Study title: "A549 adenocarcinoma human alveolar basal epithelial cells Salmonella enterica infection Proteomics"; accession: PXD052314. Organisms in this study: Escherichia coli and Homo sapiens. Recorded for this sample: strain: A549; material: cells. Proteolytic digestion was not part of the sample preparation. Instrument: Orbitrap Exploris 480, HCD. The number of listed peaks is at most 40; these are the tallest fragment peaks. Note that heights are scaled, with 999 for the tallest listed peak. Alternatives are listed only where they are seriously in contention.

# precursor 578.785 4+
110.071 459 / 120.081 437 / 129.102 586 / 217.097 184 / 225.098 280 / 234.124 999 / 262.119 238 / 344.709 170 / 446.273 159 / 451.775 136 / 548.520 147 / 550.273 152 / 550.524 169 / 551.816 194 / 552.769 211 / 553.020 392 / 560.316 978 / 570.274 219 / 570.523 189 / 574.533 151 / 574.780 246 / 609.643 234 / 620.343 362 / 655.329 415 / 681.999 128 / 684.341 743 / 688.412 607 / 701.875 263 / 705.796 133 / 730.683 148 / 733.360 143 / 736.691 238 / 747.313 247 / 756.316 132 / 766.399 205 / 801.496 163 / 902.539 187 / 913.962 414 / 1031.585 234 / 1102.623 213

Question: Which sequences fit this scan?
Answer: NFSHGTHEYHAETIKNVRTA
Probability: 99%

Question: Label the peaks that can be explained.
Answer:
234.124	a2
560.316	y5
684.341	y18+++
688.412	y6
110.071	imm H
120.081	imm F
655.329	y17+++
913.962	y16++
620.343	y11++
225.098	internal SH
701.875	y12++
747.313	b13-H2O++
574.780	parent-NH3++++ isotope
262.119	b2
609.643	y16+++
1031.585	y9
1102.623	y10
766.399	y13++
551.816	y10++
902.539	y8
344.709	y6++
550.524	y19++++ isotope
801.496	y7
446.273	y4
550.273	y19++++
574.533	parent-NH3++++
733.360	y19+++
451.775	y8++
705.796	b12++
756.316	b13++